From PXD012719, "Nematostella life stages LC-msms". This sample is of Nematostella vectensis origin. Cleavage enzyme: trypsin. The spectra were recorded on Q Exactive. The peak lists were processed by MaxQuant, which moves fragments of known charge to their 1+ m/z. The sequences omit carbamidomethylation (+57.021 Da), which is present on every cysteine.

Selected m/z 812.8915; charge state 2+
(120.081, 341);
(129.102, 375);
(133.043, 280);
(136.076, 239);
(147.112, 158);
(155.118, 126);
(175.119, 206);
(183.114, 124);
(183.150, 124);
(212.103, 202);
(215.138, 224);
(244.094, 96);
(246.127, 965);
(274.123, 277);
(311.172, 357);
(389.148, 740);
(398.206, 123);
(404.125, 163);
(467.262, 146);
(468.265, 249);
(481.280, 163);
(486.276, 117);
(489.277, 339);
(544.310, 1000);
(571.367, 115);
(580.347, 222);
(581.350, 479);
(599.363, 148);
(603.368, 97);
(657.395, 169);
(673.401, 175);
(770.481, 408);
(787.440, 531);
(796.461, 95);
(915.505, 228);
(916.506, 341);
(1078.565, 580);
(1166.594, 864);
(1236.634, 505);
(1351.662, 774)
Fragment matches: 175.12 [y1+ +R], 489.28 [y4+ +NSL], 673.40 [y6+ +AI], 787.44 [y7+ +N], 915.51 [y8+ +Q], 1078.57 [y9+ +Y], 1236.63 [y11+ +AS], 1351.66 [y12+ +D], 274.12 [b2+ +CL], 389.15 [b3+ +D], 133.04 [a1+], 246.13 [a2+], 136.08 [imm Y]
Best candidate: CLDASYQNAINSLR [0.99]
Modifications: only the fixed ones; Molecular formula: C67H109N21O24S; Explained intensity: 45%; Bonds covered: 8 of 13; Measured neutral mass: 1623.768 Da; Residues the ladder does not order: C1-L2, A4-S5, A9-I10, N11-L13